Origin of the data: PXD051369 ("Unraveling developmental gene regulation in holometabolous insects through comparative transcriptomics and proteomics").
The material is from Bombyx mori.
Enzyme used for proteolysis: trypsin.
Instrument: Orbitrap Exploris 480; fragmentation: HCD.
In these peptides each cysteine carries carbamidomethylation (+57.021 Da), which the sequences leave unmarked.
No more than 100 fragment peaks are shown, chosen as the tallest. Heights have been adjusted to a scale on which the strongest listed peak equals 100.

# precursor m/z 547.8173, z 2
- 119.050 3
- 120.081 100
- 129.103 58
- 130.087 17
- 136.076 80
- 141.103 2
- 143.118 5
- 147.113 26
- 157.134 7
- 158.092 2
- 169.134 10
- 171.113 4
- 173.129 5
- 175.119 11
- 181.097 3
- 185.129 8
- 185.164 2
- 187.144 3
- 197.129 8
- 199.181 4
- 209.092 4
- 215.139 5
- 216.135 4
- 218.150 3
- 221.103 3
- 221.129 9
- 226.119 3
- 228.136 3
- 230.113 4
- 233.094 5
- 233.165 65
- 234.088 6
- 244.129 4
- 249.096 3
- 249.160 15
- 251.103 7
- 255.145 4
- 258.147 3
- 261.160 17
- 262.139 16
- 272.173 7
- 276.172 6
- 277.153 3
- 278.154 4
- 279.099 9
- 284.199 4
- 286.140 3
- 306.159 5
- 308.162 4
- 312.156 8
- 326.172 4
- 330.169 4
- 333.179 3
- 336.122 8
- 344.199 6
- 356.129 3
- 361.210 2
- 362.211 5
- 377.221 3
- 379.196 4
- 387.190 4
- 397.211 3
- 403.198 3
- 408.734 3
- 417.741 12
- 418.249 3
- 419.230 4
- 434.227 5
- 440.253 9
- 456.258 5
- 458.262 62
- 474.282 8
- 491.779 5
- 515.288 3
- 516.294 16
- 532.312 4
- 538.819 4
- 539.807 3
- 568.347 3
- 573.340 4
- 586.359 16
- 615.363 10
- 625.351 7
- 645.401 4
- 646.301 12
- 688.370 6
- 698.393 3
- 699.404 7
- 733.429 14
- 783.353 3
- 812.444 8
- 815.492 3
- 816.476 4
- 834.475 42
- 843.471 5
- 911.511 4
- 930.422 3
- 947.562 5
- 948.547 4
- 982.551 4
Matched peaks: 120.081 = imm. F, 129.103 = y1-H2O, 130.087 = y1-NH3, 147.113 = y1, 169.134 = internal-PV-CO, 187.144 = internal-LT-CO, 197.129 = internal-PV, 215.139 = internal-LT, 233.165 = a2, 244.129 = y2-H2O, 261.160 = b2, 262.139 = y2, 276.172 = internal-FK, 312.156 = internal-PVD, 344.199 = b3-H2O, 361.210 = y3, 362.211 = b3, 377.221 = internal-TFK, 408.734 = b7-NH3²⁺, 417.741 = y7²⁺, 440.253 = y4-H2O, 458.262 = y4, 474.282 = y8²⁺, 568.347 = y5-H2O, 586.359 = y5, 733.429 = y6, 815.492 = b7-H2O, 816.476 = b7-NH3, 834.475 = y7, 947.562 = y8
Peptide call: FLTFKPVDK
How sure: secure
Formula: C54H83N11O13; Theoretical neutral mass: 1093.6172 Da; Precursor error: +2.6 ppm; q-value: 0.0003; Protein: alpha-glucosidase (BmMal2, D8KY55); Location: 347-355